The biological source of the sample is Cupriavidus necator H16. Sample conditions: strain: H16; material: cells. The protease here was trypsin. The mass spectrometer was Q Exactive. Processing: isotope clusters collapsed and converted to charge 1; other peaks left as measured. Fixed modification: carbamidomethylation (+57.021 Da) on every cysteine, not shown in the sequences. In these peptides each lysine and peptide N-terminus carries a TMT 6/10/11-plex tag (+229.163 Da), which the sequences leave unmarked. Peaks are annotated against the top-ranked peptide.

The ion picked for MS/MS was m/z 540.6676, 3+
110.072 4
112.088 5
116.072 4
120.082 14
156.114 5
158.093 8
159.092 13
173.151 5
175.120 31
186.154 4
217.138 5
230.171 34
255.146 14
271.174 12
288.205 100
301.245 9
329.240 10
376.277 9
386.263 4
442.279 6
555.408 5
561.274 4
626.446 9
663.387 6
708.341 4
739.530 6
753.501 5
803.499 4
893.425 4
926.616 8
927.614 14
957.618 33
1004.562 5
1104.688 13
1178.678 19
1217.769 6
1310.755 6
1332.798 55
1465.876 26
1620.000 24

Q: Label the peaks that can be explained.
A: 112.09 imm. R-NH3, 120.08 imm. F, 158.09 y(1)-NH3, 175.12 y(1), 230.17 intact tag, 271.17 y(2)-NH3, 288.21 y(2), 301.25 a(1), 329.24 b(1), 386.26 b(2), 663.39 y(5), 957.62 b(5), 1104.69 b(6), 1217.77 b(7), 1332.80 b(8), 1620.00 prec

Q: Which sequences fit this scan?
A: VGVKDFIDLR 99%

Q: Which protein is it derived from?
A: Flp pilus assembly ATPase (cpaE2, Q0K4T7), residues 95 to 104.

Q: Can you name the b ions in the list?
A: b1, b2, b5, b6, b7 and b8.

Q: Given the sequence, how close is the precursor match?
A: Referenced to the computed m/z of 540.6677, the error is -0.2 ppm.

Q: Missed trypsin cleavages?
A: No cut occurred after K4, so the count is 1.